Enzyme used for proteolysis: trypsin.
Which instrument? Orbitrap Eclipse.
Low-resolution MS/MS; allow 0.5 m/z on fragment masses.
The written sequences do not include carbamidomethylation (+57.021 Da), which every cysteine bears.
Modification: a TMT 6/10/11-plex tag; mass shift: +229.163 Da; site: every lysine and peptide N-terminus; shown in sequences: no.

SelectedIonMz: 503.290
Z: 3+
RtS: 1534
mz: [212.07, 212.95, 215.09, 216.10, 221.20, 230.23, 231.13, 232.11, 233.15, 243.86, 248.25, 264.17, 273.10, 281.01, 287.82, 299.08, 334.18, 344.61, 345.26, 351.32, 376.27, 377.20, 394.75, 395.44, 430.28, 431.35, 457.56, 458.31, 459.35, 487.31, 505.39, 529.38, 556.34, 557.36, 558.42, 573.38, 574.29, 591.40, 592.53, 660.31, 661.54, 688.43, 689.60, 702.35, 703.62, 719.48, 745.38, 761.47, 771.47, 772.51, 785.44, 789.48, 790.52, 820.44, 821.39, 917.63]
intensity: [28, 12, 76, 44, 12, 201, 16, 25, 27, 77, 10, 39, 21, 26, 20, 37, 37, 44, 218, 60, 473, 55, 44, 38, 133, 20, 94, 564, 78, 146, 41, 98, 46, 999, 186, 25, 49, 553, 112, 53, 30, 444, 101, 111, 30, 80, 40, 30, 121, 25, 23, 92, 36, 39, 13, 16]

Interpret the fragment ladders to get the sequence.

Precursor m/z = 503.290, charge = 3+, neutral mass = 1506.848 Da.

From the C-terminus, the y series, with water plus one proton (19.018) as its origin:
y1 376.27: +357.25 = K(+229.16)
y3 591.40: +215.13 = a mass that would fit N + T, or Q + S
y4 719.48: +128.08 = Q
y5 820.44: +100.96 = T
End of the y ladder to MH+: 687.42 = a mass that would fit K(+229.16) + T, after taking off the terminal +229.16

b series from the N-terminal end, starting value H+ (1.007):
b1 345.26: +344.25 = D with the terminal +229.16
b2 458.31: +113.05 = L/I
b3 557.36: +99.05 = V
b4 688.43: +131.07 = M
b5 789.48: +101.05 = T

So far the sequence reads DLVMTQ<gap 215.13>K, with masses in place of the unread parts. Mass does not tell L from I, so L stands for either.

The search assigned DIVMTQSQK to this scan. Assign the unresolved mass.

215.13 Da is SQ, whose residues add up to 215.091.
Peptide mass: 1506.848 Da (calculated).

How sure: 0.99
Annotation: 345.26 = b1, 376.27 = y1, 377.20 = y1 13C, 395.44 = b5++, 430.28 = a2, 458.31 = b2, 487.31 = y2-NH3, 529.38 = a3, 557.36 = b3, 558.42 = b3 13C, 591.40 = y3, 592.53 = y3 13C, 688.43 = b4, 689.60 = b4 13C, 719.48 = y4, 771.47 = b5-H2O, 772.51 = b5-H2O 13C, 789.48 = b5, 790.52 = b5 13C, 820.44 = y5, 821.39 = y5 13C